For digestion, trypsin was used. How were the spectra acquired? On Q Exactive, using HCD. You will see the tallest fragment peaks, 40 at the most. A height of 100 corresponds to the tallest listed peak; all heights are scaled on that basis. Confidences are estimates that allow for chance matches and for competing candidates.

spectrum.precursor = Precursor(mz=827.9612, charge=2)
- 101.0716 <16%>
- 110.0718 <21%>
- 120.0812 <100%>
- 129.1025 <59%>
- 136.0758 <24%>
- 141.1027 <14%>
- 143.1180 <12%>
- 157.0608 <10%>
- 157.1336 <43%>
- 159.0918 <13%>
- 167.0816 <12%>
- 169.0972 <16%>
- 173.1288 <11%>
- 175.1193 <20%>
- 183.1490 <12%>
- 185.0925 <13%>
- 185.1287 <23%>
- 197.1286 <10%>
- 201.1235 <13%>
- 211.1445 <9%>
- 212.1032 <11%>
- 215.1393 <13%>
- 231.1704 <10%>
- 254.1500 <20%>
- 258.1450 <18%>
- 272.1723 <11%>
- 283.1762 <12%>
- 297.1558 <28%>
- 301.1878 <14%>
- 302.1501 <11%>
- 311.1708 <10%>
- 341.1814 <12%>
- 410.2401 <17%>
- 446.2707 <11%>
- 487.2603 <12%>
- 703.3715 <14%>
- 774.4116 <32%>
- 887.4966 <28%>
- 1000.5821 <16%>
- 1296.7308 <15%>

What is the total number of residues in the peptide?
16 amino acid residues.

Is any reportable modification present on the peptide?
Modifications to report: none.

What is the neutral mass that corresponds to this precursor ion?
In daltons, 1653.908, from (m/z − 1.00728) × 2.

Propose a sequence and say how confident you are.
ALSSPAQLLAQEVATR 0.99

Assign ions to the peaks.
157.1336 a_2 | 774.4116 y_7 | 297.1558 int(PAQ) | 887.4966 y_8 | 185.1287 b_2 | 175.1193 y_1 | 254.1500 b_3-H2O | 410.2401 int(PAQL) | 1000.5821 y_9 | 101.0716 imm Q | 1296.7308 y_12 | 703.3715 y_6 | 341.1814 b_4-H2O | 446.2707 y_4

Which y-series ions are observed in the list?
y1, y4, y6, y7, y8, y9 and y12.

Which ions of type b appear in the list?
b2.

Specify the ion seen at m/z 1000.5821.
m/z 1000.5821 is labelled y_9, which refers to the last 9 residues (LLAQEVATR), charge 1+.